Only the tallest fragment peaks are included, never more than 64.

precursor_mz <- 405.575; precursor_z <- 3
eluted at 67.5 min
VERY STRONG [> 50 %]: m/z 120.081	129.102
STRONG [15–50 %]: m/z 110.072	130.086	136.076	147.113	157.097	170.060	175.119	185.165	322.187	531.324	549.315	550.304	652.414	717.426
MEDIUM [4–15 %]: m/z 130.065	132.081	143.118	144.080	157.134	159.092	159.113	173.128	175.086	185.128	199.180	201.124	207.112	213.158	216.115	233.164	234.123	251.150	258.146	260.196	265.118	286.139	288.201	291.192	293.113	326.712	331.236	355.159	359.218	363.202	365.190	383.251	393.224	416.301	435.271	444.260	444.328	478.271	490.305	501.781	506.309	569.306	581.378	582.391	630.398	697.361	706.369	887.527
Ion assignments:
ion	m/z
y1	175.119
a2	185.165
b2	213.158
int(GLS)	258.146
int(LDG)	286.139
y2	288.201
y6^2	359.218
y3	416.301
y8-H2O^2	435.271
y9^2	501.781
y4	531.324
y10-H2O^2	549.315
y5	630.398
y6	717.426
y8	887.527
Peptide: VLDGLSVDKLR (confidence 0.99)
Modified residues: none | Formula: C53H95N15O17 | Calculated mass: 1213.7030 Da | Bond coverage: 8 of 10 | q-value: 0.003 | Taxon: Tenebrio molitor | Peptide ends: one end was not made by the enzyme | Order not fixed by the main ion series: V1-L2, G4-L5

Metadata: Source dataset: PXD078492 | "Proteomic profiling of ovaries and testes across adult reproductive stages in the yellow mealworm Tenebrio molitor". Taxonomy: Tenebrio molitor. Recorded for this sample: material: ovary; time: 1 days post-eclosion. Enzymatic digestion was performed using trypsin. For these measurements the instrument was Q Exactive HF and fragmentation was done by HCD.